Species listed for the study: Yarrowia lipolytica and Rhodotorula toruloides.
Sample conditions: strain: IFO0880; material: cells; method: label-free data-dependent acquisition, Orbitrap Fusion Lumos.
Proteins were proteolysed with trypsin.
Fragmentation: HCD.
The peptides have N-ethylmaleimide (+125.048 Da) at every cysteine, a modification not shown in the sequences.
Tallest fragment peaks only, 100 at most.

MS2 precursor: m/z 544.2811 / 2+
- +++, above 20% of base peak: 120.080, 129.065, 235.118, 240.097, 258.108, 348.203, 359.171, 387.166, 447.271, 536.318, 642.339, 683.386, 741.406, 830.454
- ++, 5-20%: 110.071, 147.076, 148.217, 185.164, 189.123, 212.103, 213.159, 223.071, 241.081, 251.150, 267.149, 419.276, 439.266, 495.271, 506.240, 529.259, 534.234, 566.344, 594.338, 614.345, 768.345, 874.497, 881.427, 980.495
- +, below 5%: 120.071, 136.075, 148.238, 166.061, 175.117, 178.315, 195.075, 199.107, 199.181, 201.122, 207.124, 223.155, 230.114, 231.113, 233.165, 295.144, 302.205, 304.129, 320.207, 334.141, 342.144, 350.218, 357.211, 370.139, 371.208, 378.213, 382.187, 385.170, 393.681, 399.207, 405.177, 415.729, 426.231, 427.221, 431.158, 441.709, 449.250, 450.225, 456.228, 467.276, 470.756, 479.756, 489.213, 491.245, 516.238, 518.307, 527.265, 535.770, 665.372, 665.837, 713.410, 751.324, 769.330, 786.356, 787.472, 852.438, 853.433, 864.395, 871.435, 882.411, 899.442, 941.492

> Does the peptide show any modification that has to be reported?
No reportable modification.

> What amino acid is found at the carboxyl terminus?
Alanine (A)

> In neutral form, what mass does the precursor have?
1086.548 Da, which is the difference m/z − 1.00728 multiplied by 2.

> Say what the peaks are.
| m/z | ion |
|---|---|
| 189.123 | y(2) +VA |
| 302.205 | y(3) +L |
| 439.266 | y(4) +H |
| 536.318 | y(5) +P |
| 683.386 | y(6) +F |
| 830.454 | y(7) +F |
| 415.729 | y(7)²⁺ |
| 479.756 | y(8)²⁺ +Q |
| 258.108 | b(2) +EQ |
| 405.177 | b(3) +F |
| 786.356 | b(6) +FPH |
| 393.681 | b(6)²⁺ |
| 899.442 | b(7) +L |
| 450.225 | b(7)²⁺ |
| 941.492 | y(8)-NH3 |
| 240.097 | b(2)-H2O |
| 241.081 | b(2)-NH3 |
| 387.166 | b(3)-H2O |
| 534.234 | b(4)-H2O |
| 768.345 | b(6)-H2O |
| 769.330 | b(6)-NH3 |
| 385.170 | b(6)-NH3²⁺ |
| 881.427 | b(7)-H2O |
| 882.411 | b(7)-NH3 |
| 441.709 | b(7)-NH3²⁺ |
| 980.495 | b(8)-H2O |
| 491.245 | b(8)-NH3²⁺ |
| 230.114 | a(2) |
| 535.770 | precursor-NH3²⁺ |
| 185.164 | internal LV-CO |
| 207.124 | internal PH-CO |
| 213.159 | internal LV |
| 223.155 | internal HL-CO |
| 235.118 | internal PH |
| 251.150 | internal HL |
| 267.149 | internal FF-CO |
| 295.144 | internal FF |
| 348.203 | internal PHL |
| 350.218 | internal HLV |
| 382.187 | internal FPH |
| 447.271 | internal PHLV |
| 495.271 | internal FPHL |
| 529.259 | internal FFPH |
| 110.071 | Imm-H |
| 120.080 | Imm-F |

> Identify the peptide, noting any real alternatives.
EQFFPHLVA
Confidence: very strong

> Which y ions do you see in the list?
y2, y3, y4, y5, y6, y7 and y8.

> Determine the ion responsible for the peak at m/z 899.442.
Ion b(7) is the peak at m/z 899.442: the first 7 residues (EQFFPHL), charge 1+.

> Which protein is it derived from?
RHTO0S09e05138g1_1 (RHTO0S_09e05138g, A0A061BC52, Rhodotorula toruloides), residues 1970 to 1978 (other genes whose proteins hold it: 1).